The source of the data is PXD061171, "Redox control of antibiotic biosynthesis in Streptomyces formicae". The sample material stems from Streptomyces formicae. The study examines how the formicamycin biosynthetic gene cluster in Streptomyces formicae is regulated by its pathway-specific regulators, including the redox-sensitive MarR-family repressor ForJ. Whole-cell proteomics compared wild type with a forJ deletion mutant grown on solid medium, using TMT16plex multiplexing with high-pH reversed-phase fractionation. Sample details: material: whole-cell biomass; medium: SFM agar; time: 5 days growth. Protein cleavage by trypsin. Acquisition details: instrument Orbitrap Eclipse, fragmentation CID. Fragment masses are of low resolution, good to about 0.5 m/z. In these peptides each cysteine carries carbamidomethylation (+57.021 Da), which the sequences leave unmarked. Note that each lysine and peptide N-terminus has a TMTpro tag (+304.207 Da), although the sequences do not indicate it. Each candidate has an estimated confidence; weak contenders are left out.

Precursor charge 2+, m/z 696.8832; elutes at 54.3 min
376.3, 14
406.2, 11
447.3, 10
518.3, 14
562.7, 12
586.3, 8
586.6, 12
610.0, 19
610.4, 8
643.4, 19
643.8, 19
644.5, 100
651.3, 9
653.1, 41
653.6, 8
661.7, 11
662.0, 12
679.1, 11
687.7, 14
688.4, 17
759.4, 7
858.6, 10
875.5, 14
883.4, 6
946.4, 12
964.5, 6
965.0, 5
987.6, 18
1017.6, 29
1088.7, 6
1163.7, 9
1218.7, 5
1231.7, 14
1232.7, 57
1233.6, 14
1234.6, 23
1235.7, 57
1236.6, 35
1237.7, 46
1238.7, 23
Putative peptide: AAAGLAVECAR (very strong, 99%)
Modifications: only the fixed ones; Formula: C52[13C]7H102N16[15N]2O18S; Monoisotopic mass: 1391.7516 Da; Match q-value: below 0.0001
Matched peaks: 1017.6 y10; 987.6 b8; 687.7 precursor-H2O(2+); 518.3 b3; 376.3 b1; 875.5 y8; 946.4 y9; 406.2 y3; 858.6 b7; 447.3 b2; 759.4 b6; 1218.7 b10